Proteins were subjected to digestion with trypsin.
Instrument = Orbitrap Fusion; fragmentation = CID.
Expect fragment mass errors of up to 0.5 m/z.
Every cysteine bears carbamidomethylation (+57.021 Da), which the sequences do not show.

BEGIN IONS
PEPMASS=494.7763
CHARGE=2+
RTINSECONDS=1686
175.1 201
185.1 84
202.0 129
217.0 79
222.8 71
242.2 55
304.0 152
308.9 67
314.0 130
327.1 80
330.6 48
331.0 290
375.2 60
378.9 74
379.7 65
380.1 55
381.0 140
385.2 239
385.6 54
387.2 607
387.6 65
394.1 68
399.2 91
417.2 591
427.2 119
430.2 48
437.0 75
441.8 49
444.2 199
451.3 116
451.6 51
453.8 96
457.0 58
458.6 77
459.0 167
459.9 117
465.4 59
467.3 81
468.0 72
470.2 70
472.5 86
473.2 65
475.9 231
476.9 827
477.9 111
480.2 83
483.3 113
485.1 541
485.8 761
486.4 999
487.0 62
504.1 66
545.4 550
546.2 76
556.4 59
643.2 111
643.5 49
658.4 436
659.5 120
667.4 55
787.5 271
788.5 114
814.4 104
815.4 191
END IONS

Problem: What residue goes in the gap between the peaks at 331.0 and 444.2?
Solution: The observed gap, 113.2, agrees with the residue mass of leucine or isoleucine (L/I), 113.1.

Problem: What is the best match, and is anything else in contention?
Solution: SNELKLER 0.99

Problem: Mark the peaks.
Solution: 175.1 [y1], 185.1 [b2-17], 202.0 [b2], 304.0 [y2], 314.0 [b3-17], 331.0 [b3], 399.2 [y3-18], 417.2 [y3], 427.2 [b4-17], 444.2 [b4], 451.3 [y7^2], 485.8 [precursor-18^2], 545.4 [y4], 546.2 [y4 iso1], 658.4 [y5], 659.5 [y5 iso1], 667.4 [b6-18], 787.5 [y6], 788.5 [y6 iso1], 814.4 [b7]

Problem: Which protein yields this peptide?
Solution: Protein BLISTER (BLI, Q9LIQ9), residues 469 to 476; number of other genes with the same peptide: 2.